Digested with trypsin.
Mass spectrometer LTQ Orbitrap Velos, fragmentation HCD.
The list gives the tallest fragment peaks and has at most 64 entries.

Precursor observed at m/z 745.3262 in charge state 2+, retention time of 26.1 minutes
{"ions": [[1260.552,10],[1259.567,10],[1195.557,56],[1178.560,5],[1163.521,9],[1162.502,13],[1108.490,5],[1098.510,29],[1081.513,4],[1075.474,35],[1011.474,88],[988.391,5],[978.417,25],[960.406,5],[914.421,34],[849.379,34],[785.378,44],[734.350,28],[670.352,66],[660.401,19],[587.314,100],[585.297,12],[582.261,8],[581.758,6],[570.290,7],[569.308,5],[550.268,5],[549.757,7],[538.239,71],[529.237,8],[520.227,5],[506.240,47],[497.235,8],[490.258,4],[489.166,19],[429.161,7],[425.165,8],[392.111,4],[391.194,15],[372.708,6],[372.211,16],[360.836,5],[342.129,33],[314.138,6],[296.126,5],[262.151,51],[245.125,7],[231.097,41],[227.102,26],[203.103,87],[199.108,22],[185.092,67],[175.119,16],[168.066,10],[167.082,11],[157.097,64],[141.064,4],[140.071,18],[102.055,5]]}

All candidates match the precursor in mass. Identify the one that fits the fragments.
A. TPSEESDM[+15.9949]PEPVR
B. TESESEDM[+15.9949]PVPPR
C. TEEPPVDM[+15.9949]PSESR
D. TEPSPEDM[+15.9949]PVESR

D fits best. In terms of matched b and y ions, the counts are 4 for A, 3 for B, 5 for C and 14 for D.

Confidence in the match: very high
Annotation:
- 175.119: y1
- 262.151: y2
- 391.194: y3
- 490.258: y4
- 587.314: y5
- 734.350: y6
- 849.379: y7
- 978.417: y8
- 1075.474: y9
- 538.239: y9 2+
- 1162.502: y10
- 581.758: y10 2+
- 1259.567: y11
- 231.097: b2
- 245.125: y2-NH3
- 569.308: y5-H2O
- 570.290: y5-NH3
- 670.352: y6-CH4SO
- 785.378: y7-CH4SO
- 914.421: y8-CH4SO
- 960.406: y8-H2O
- 1011.474: y9-CH4SO
- 506.240: y9-CH4SO 2+
- 529.237: y9-H2O 2+
- 1098.510: y10-CH4SO
- 549.757: y10-CH4SO 2+
- 1195.557: y11-CH4SO
- 203.103: a2
- 157.097: internal PS-CO
- 167.082: internal PS-H2O
- 185.092: internal PS
- 199.108: internal EP-CO
- 227.102: internal EP
- 342.129: internal PED
- 392.111: internal EDM[+15.9949]
- 429.161: internal SPED
- 489.166: internal PEDM[+15.9949]
- 102.055: immonium E